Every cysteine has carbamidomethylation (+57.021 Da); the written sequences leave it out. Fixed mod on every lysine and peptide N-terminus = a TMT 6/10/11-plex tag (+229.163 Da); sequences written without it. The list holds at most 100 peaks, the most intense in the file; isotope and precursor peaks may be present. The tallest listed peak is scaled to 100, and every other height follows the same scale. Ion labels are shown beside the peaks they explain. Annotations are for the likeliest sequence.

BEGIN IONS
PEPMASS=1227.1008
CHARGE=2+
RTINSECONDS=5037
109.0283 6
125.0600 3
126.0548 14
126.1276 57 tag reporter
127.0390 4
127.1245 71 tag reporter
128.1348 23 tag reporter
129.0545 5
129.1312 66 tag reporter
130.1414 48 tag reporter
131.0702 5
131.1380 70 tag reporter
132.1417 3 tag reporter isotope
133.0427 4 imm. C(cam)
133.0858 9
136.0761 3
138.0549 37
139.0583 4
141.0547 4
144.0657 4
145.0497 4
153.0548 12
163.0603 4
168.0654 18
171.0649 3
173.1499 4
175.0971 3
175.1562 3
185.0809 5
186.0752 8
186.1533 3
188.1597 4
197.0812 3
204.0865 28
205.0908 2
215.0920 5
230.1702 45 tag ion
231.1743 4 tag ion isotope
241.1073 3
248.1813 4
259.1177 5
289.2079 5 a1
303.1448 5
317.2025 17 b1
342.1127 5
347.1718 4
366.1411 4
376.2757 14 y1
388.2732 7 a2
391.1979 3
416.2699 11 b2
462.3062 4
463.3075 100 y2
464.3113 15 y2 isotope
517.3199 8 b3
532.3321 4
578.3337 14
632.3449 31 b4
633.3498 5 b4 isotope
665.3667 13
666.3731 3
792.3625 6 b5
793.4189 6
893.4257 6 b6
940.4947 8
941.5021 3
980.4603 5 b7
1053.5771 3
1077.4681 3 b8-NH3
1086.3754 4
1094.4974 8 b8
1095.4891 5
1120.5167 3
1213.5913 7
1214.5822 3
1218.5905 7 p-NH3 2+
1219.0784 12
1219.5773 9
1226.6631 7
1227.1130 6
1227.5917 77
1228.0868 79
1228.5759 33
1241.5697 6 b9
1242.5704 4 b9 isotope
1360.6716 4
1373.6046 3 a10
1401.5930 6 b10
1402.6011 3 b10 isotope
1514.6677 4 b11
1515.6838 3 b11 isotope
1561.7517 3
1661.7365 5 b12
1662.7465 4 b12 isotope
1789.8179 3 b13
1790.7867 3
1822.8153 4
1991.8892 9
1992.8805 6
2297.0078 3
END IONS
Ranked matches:
  SVTDCTSNFCLFQSNSK (prob. 0.99)
Mods: only the fixed ones
Monoisotopic mass: 2452.1768 Da
Error: +4.2 ppm
Explained intensity: 54%
Cleavages seen: 15 of 16
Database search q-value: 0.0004
Taxon: Bos taurus
Neutral mass: 2452.187 Da
Order not shown by the fragments: S14-N15

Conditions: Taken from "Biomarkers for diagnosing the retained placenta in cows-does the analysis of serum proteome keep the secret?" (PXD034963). Source organism: Bos taurus. The study asked whether the serum proteome of dairy cows reveals biomarkers of retained placenta. Serum collected 12-24 h after calving from 9 cows with retained placenta and 6 with physiologic puerperium was compared by TMT-labelled LC-MS/MS, with each run holding five samples plus a pooled internal standard. Digested with trypsin. Acquisition was done on Q Exactive.